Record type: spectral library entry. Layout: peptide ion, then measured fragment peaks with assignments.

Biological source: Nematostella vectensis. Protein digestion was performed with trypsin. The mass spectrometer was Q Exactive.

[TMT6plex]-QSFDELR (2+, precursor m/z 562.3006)
(102.055 11) <E immonium>|(110.071 12)|(112.087 10) <R-NH3 immonium>|(115.086 7)
(116.070 10)|(120.080 9) <F immonium>|(156.112 10)|(158.091 25) <y_1-NH3>
(175.118 84) <y_1>|(176.159 9)|(188.159 6)|(215.138 3)
(230.169 45) <intact tag>|(245.075 6) <int(DE)>|(247.195 4)|(288.201 100) <y_2>
(330.232 15) <a_1>|(350.132 4) <int(SFD)>|(358.226 27) <b_1>|(376.273 3)
(399.233 5) <y_3-H2O>|(417.243 50) <y_3>|(445.258 17) <b_2>|(515.244 3) <y_4-NH3>
(541.342 14)|(564.332 5) <a_3>|(592.325 10) <b_3>|(635.368 5)
(679.335 4) <y_5>|(707.352 91) <b_4>|(766.368 17) <y_6>|(808.399 20) <a_5>
(836.393 70) <b_5>|(894.425 6)|(921.483 4) <a_6>|(948.439 12)
(949.469 6) <b_6>|(965.463 20)|(966.460 91)|(1105.578 6)
Conf.: near certain, 99%

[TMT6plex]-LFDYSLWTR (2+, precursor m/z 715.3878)
(112.086 9) <R-NH3 immonium>|(116.070 7)|(120.080 5) <F immonium>|(136.075 10) <Y immonium>
(144.076 5)|(158.092 13) <y_1-NH3>|(159.091 73) <W immonium>|(175.118 65) <y_1>
(176.159 15)|(188.159 12)|(230.169 97) <intact tag>|(259.139 19) <y_2-NH3>
(276.165 10) <y_2>|(315.257 30) <a_1>|(343.252 39) <b_1>|(428.191 7)
(445.217 14) <y_3-NH3>|(462.244 6) <y_3>|(490.320 12) <b_2>|(575.327 5) <y_4>
(605.346 70) <b_3>|(662.359 8) <y_5>|(693.371 6)|(768.408 19) <b_4>
(825.420 95) <y_6>|(827.445 7) <a_5>|(837.429 17) <b_5-H2O>|(855.440 52) <b_5>
(940.445 12) <y_7>|(940.530 11) <a_6>|(950.514 13) <b_6-H2O>|(968.524 37) <b_6>
(1087.515 36) <y_8>|(1126.606 6) <a_7>|(1154.604 7) <b_7>|(1200.598 16)
(1254.611 22)|(1271.635 42)|(1272.632 100)|(1411.749 11)
Conf.: near certain, 99%

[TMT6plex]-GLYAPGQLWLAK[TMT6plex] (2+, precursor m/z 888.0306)
(159.090 11) <W immonium>|(176.159 15)|(188.159 9)|(230.169 100) <intact tag>
(283.139 15) <int(PGQ)>|(287.190 20) <b_1>|(315.258 8)|(343.253 13)
(372.279 20) <a_2>|(376.274 48) <y_1>|(396.222 8) <int(PGQL)>|(400.274 39) <b_2>
(444.300 7)|(447.311 36) <y_2>|(473.326 59)|(535.342 13) <a_3>
(548.358 9)|(560.394 18) <y_3>|(563.336 52) <b_3>|(572.357 6)
(586.410 10)|(606.379 12) <a_4>|(634.373 48) <b_4>|(700.416 11)
(746.472 17) <y_4>|(750.488 6)|(813.498 9)|(849.521 8)
(859.556 7) <y_5>|(916.505 12) <b_7>|(1029.587 11) <b_8>|(1089.641 29)
(1141.689 24) <y_8>|(1160.713 15)|(1188.709 21)|(1216.670 8)
(1301.790 20)|(1384.828 6)|(1617.950 14)|(1618.939 34)
Conf.: near certain, 99%

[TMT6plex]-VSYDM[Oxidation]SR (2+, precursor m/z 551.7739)
(110.071 17)|(112.087 4) <R-NH3 immonium>|(113.071 1)|(115.086 2)
(116.070 2)|(136.075 2) <Y immonium>|(156.076 4)|(158.092 6) <y_1-NH3>
(175.118 13) <y_1>|(175.155 2)|(188.158 2)|(230.169 22) <intact tag>
(245.123 5) <y_2-NH3>|(248.179 8)|(262.149 4) <y_2>|(270.118 3)
(288.129 1)|(301.242 5) <a_1>|(328.160 2)|(329.237 6) <b_1>
(345.186 17) <y_3-CH4SO>|(376.273 2)|(388.274 1) <a_2>|(409.184 3) <y_3>
(416.268 3) <b_2>|(454.807 1)|(544.258 2)|(579.331 3) <b_3>
(622.372 2)|(666.362 5) <a_4>|(694.357 24) <b_4>|(710.306 6) <y_6-CH4SO>
(777.395 4) <b_5-CH4SO>|(809.375 3)|(864.403 2)|(881.413 10)
(944.489 2)|(945.409 1)|(1020.529 3)|(1038.536 100)
Conf.: near certain, 99%